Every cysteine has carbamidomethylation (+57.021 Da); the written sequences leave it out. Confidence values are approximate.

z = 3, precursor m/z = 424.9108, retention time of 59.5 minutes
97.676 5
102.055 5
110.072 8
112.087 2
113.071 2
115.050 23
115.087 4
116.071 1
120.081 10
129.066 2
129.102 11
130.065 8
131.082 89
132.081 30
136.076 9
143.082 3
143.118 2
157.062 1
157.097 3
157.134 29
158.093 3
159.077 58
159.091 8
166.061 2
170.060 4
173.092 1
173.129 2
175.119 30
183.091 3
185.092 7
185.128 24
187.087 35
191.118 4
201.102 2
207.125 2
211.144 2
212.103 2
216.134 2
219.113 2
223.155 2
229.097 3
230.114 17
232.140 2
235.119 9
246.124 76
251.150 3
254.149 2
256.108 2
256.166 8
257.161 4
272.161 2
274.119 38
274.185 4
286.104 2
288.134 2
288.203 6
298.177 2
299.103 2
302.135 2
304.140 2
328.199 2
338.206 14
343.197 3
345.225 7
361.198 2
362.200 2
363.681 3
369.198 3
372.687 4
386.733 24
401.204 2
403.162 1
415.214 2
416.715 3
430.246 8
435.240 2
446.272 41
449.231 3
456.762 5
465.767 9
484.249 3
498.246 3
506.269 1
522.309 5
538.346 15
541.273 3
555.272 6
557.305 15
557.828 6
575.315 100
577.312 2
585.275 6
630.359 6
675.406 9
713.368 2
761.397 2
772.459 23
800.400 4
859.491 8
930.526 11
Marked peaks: H immonium at 110.072 | R-NH3 immonium at 112.087 | a2 at 131.082 | y1-NH3 at 158.093 | b2 at 159.077 | y1 at 175.119 | b3-H2O at 212.103 | b3 at 230.114 | internal LAS-H2O at 254.149 | internal AAL at 256.166 | internal LAS at 272.161 | y2 at 288.203 | y5²⁺ at 338.206 | b4 at 343.197 | y6²⁺ at 386.733 | y7²⁺ at 430.246 | y8-H2O²⁺ at 456.762 | y8²⁺ at 465.767 | y9²⁺ at 522.309 | y4 at 538.346 | y10²⁺ at 557.828 | y5 at 675.406 | y6 at 772.459 | y7 at 859.491 | y8 at 930.526
Best match: SAALASPHLHLR
P(correct): 99%
Alternative assignments: none close
Elemental formula: C56H93N19O15
Calculated monoisotopic mass: 1271.7099 Da
Precursor error: +0.6 ppm
Cleavages seen: 9 of 11
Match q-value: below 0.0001
Source protein: Uncharacterized protein (LtaPh_0202800, A0A640K837)
Position in protein: 536-547
Organism: Leishmania tarentolae
Measured neutral mass: 1271.711 Da
Order not fixed by the main ion series: S1-A2, L9-H10
Likely co-fragmented peptide: RQMRPYYNLPSKSEHGR [z=5] - y2 at 232.140 | y3 at 369.198 | y4 at 498.246 | y5 at 585.275 | y6 at 713.368 | y7 at 800.400

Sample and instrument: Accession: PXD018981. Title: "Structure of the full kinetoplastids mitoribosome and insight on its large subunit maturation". Species listed for the study: Leishmania tarentolae and Trypanosoma cruzi cruzi. Proteins were proteolysed with trypsin. Fragmentation: HCD; instrument: Q Exactive.